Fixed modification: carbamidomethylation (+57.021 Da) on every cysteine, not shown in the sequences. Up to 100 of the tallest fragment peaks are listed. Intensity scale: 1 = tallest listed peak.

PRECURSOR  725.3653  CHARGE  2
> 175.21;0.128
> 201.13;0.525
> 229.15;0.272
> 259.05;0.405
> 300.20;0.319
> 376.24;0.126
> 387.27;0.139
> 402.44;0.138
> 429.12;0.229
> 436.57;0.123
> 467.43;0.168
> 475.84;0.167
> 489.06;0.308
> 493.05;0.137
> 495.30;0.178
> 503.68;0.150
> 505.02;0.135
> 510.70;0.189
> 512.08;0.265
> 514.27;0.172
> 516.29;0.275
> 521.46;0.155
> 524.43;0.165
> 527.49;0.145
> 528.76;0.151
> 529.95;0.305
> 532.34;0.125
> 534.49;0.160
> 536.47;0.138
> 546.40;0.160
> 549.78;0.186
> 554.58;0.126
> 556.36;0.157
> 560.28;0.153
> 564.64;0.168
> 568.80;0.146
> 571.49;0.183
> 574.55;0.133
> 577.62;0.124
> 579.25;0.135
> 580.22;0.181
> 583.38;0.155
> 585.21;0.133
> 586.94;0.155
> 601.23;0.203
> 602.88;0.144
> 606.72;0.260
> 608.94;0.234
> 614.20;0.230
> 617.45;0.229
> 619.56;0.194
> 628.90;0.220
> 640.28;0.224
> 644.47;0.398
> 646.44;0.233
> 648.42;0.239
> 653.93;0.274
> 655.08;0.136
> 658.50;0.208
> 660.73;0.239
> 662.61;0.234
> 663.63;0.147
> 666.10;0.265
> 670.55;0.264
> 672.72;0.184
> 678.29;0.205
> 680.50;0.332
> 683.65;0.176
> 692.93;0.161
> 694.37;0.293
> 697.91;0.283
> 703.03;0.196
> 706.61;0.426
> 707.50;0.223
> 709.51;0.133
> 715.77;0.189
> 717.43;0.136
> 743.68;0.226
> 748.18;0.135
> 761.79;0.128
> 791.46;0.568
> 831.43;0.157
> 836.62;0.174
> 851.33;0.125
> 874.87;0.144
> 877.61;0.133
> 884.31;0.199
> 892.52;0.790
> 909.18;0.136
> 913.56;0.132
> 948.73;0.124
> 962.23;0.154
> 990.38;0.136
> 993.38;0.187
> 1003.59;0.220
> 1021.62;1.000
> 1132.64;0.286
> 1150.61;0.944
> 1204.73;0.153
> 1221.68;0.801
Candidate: DLAEETFQEIVR
Reliability: confident, 99%
Not ruled out: none
Modifications: none | Calculated mass: 1448.7147 Da | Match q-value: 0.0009 | Precursor neutral mass: 1448.716 Da
What each peak is:
175.21  y1+
201.13  a2+
229.15  b2+
300.20  b3+
387.27  y3+
429.12  b4+
516.29  y4+
644.47  y5+
791.46  y6+
892.52  y7+
1003.59  y8-H2O+
1021.62  y8+
1132.64  y9-H2O+
1150.61  y9+
1221.68  y10+

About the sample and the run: Cell pellet bead-beaten in RIPA buffer; proteins separated on 3-8% Tris-acetate gel, silver-stained, sliced by size range, reduced, alkylated, trypsin-digested in gel; nanoLC-MS/MS on Orbitrap Fusion Lumos. Experimental condition: run type: fraction series; organism: Candidatus Nanohaloarchaeum antarcticus with Halorubrum lacusprofundi (enrichment co-culture); material: cells (whole cell protein extract); extract: SDS-PAGE gel slice, in-gel trypsin digest; fraction: gel slice 95-175 kDa. The proteins underwent trypsin digestion. Spectra were acquired on Orbitrap Fusion Lumos. The fragment scans are low resolution (about ±0.5 m/z).